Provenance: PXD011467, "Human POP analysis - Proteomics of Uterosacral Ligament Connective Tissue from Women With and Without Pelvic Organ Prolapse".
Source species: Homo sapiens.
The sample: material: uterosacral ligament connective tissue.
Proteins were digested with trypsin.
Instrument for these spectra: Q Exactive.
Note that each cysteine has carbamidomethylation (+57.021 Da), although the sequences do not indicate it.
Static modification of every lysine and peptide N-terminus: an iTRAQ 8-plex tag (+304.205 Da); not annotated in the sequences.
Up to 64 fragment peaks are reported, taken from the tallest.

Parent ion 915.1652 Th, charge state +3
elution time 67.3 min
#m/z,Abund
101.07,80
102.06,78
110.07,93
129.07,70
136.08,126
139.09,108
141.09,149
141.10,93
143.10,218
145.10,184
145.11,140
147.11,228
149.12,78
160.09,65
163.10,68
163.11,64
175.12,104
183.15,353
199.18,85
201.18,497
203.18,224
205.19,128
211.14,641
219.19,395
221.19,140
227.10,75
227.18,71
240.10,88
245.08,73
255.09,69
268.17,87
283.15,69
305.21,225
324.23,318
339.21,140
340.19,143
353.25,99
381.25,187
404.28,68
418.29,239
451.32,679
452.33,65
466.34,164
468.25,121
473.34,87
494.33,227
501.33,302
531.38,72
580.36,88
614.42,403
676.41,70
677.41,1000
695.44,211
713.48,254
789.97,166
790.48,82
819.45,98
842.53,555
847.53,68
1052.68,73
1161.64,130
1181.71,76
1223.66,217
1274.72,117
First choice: PVIVEPLEQLDDEDGLPEK, probability 99%
Formula: C108[13C]14H199N27[15N]2O41
Precursor mass error: -1.9 ppm
Explained intensity: 38%
Fragment assignments: y1 = 451.32, y2 = 580.36, y3 = 677.41, y3 2+ = 339.21, y5 = 847.53, b2 = 501.33, b3 = 614.42, b4 = 713.48, b5 = 842.53, b7 = 1052.68, b8 = 1181.71, a2 = 473.34, internal GLP = 268.17, internal EPL = 340.19, internal PLEQ = 468.25, Q immonium = 101.07, E immonium = 102.06, intact tag = 305.21